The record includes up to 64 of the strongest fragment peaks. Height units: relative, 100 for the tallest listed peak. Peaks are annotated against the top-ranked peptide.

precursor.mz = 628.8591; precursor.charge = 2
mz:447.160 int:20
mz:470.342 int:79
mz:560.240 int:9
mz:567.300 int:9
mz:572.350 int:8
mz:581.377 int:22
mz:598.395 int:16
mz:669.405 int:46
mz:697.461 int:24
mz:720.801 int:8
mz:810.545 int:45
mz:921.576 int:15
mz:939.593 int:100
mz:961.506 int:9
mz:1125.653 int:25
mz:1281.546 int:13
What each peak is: y4 = 470.342; y5-NH3 = 581.377; y5 = 598.395; y6 = 697.461; y7 = 810.545; y8-H2O = 921.576; y8 = 939.593; y9 = 1125.653
Interpretation: MWELVQPLLK - very strong, 99%
Molecular formula: C60H97N13O14S
Precursor mass error: +3.0 ppm
Share of listed intensity explained: 73%
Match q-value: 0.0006
Source protein: Nucleic acid-binding, OB-fold-like protein (F24G16.250, Q9M1X8)
Taxon: Arabidopsis thaliana

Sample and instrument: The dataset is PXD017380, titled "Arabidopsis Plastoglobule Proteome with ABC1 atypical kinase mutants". The sample was obtained from Arabidopsis thaliana. Experimental condition: strain: Col-0; time: 2.5 weeks growth; medium: soil, 16 hour photoperiod. Digestion: trypsin. The experiment used Q Exactive as its mass spectrometer.